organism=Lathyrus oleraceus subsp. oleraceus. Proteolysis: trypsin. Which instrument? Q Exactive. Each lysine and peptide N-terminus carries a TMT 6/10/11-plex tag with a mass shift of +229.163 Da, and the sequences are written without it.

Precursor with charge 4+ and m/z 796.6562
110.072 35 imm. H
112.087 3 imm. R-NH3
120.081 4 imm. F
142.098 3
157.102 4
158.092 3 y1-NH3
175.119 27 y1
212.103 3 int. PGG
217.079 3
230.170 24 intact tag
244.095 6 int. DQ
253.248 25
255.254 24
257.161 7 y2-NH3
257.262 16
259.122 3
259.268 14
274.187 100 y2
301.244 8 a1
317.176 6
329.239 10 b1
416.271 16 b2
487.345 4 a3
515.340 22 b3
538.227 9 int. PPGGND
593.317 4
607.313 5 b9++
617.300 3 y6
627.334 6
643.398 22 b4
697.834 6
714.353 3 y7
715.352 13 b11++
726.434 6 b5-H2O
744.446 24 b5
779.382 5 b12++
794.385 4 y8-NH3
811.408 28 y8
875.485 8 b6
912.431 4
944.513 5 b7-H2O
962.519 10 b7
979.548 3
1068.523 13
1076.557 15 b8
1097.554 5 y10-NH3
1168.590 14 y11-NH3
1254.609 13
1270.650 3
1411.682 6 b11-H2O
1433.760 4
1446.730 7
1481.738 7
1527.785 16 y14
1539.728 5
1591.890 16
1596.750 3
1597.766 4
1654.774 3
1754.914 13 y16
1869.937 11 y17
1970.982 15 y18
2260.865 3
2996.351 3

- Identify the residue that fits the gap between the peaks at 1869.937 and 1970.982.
  Here the gap is 101.045, a match for threonine (T) with its residue mass of 101.048.

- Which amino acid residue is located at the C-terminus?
  R, that is, arginine.

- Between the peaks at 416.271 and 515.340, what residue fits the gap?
  Peak-to-peak difference 99.069; matches valine (V), residue mass 99.068.

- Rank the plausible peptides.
  VSVQTMSNHTDQVWGVAFRPPGGNDVR 99%

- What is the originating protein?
  WD repeat-containing protein vip3 (KIW84_040615, A0A9D5AR19, Pisum sativum), residues 276 to 302.

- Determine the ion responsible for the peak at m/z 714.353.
  The signal at m/z 714.353 corresponds to y7, namely the last 7 residues (PGGNDVR), charge 1+.

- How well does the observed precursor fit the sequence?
  The mass error is +2.3 ppm, as the calculated m/z is 796.6543.